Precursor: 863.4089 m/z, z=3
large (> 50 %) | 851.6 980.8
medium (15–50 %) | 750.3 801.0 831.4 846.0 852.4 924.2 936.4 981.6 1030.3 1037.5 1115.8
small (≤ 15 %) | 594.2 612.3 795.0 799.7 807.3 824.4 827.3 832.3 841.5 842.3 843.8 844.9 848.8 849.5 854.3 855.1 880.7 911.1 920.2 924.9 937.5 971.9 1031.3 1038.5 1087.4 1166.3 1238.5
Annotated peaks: 750.3 = y8, 936.4 = y10, 1037.5 = y11, 880.7 = y17 2+, 924.2 = y18 2+, 980.8 = y19 2+, 1030.3 = y20 2+, 1087.4 = y21 2+, 1115.8 = y22 2+, 1166.3 = y23 2+, 1238.5 = y25 2+, 827.3 = b16 2+, 920.2 = b18 2+, 911.1 = b18-H2O 2+, 612.3 = b7-NH3 or y12 2+, 937.5 = y10 iso1
What it could be: {"LGSTGNVLSVQDATWTADGTESAGTK with a sodium ion in place of a proton (+21.982 Da) (unlocalised)": 0.40}
Neutral mass: 2587.205 Da

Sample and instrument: The study covers Bathymodiolus thermophilus and Bathymodiolus azoricus. The sample: material: gill tissue. Digestion enzyme: trypsin. Low-resolution MS/MS; allow 0.5 m/z on fragment masses.